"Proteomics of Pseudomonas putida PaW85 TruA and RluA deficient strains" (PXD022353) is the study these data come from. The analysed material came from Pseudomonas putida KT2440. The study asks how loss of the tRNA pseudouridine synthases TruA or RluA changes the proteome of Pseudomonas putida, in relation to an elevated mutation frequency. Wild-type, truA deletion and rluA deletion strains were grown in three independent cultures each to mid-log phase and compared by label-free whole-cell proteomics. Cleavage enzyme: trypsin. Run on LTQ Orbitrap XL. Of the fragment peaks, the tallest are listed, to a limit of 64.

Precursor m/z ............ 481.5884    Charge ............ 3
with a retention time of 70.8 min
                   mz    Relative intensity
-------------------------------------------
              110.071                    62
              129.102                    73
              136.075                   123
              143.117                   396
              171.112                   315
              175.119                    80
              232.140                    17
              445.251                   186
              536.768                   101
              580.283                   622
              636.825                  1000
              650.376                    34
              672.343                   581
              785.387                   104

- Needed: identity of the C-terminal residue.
  Arginine, symbol R.

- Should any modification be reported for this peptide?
  No modification to report.

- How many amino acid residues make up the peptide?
  Residues: 13.

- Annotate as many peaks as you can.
  143.12: a2; 171.11: b2; 175.12: y1; 445.25: y4; 536.77: y9++; 580.28: y10++; 636.83: y11++; 672.34: y12++; 785.39: y7

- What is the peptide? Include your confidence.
  VALSMRPQDAQAR [confident, 99%]